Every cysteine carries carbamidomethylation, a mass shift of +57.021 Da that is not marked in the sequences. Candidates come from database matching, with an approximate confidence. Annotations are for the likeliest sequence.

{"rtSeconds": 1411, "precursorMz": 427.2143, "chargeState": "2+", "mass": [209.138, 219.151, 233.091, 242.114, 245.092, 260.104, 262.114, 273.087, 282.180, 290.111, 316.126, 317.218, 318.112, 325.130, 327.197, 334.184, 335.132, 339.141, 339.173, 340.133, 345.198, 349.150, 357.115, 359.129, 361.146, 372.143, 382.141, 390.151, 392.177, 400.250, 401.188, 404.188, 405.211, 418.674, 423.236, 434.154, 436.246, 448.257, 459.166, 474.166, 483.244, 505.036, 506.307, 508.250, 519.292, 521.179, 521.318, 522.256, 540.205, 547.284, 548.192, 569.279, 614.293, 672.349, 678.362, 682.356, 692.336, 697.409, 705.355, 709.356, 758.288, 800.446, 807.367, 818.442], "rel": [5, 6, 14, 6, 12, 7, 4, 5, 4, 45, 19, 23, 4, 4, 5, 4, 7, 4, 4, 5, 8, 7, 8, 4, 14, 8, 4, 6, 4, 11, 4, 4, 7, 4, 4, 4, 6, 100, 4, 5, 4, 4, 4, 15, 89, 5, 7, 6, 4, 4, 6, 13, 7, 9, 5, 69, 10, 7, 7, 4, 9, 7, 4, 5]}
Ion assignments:
y3 317.218
y4 448.257
y5 519.292
y6 682.356
b3 335.132
b3-17 318.112
int AMG 260.104
int NYA 349.150
Peptide call: GNYAMGLK
Confidence: 0.98
Elemental formula: C37H60N10O11S | Monoisotopic mass: 852.4164 Da | Precursor error: -2.7 ppm | Explained intensity: 43% | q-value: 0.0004 | Protein's organism: Caulobacter vibrioides | Observed mass: 852.414 Da | Order taken from the database: G1-N2, G6-K8

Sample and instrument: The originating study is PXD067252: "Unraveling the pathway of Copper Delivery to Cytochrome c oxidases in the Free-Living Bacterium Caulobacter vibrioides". The sample derives from Caulobacter vibrioides NA1000. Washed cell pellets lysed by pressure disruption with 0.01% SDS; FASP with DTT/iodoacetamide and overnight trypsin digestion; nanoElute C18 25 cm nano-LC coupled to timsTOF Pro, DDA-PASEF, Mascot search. Experimental condition: strain: NA1000; material: whole cells. The proteins underwent trypsin digestion. Spectra were acquired on timsTOF Pro.